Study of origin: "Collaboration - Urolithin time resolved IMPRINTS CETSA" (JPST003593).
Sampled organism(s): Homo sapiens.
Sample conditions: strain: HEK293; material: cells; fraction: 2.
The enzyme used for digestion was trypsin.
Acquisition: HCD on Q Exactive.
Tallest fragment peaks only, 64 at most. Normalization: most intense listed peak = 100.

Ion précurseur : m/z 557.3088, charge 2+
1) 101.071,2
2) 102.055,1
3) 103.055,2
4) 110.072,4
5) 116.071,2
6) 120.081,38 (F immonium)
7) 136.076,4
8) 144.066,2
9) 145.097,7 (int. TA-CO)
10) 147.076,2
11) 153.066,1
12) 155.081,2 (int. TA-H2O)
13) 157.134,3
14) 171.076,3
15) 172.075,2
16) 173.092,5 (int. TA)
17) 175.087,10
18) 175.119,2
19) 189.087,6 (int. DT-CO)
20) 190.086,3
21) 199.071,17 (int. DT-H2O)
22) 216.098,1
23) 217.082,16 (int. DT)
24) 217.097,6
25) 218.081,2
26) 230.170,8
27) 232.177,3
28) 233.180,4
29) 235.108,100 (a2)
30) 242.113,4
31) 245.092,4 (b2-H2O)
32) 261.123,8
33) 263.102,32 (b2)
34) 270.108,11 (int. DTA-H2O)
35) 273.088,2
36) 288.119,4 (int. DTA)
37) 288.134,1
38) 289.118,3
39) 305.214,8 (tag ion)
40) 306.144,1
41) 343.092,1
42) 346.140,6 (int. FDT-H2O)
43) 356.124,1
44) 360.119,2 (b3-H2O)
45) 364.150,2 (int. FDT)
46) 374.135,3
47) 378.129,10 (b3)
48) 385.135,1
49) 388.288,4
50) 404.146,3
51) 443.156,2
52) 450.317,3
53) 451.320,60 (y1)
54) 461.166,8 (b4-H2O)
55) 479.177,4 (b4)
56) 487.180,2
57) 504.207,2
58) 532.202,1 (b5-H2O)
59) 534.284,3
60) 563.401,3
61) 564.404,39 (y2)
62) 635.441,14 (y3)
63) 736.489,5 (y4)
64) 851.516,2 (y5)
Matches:
1) DFDTALK[+304.2071]	98%
Molecular formula: C44[13C]7H81N9[15N]2O16
Calculated monoisotopic mass: 1112.6038 Da
Matched intensity: 78%
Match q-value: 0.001
Species: Homo sapiens
Observed mass: 1112.603 Da